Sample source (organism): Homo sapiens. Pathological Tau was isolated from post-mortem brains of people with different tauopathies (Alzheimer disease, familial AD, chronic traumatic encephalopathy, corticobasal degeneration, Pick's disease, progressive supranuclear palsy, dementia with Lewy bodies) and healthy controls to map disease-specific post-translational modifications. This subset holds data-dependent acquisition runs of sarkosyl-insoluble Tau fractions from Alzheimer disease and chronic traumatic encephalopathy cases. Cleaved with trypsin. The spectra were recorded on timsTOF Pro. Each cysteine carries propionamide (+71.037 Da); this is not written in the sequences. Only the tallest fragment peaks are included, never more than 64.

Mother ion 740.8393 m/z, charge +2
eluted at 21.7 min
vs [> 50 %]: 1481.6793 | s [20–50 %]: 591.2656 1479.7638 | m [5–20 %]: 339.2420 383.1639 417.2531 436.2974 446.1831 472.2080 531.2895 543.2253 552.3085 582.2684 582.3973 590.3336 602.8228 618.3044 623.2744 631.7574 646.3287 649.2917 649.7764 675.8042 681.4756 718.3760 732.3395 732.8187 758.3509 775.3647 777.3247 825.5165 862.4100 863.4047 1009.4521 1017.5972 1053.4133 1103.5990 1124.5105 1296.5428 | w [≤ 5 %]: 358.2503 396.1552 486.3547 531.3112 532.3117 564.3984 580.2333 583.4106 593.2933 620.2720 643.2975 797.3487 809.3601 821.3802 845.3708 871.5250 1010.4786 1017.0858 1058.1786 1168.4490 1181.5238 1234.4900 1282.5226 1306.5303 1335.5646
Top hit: ALDGDFSEDNRNK, secure
Modifications: none | Chemical formula: C60H93N19O25 | Mass error: +3.4 ppm | Intensity explained: 28% | Bond coverage: 9 of 12 | Species: Homo sapiens | Measured neutral mass: 1479.664 Da
Matched peaks: y3+ = 417.2531 | y4+ = 531.2895 | y5+ = 646.3287 | y6+ = 775.3647 | y7+ = 862.4100 | y8+ = 1009.4521 | y9+ = 1124.5105 | y10+ = 1181.5238 | y10++ = 591.2656 | y11+ = 1296.5428 | b5+ = 472.2080 | y6-NH3+ = 758.3509 | y7-NH3+ = 845.3708 | y10-H2O++ = 582.2684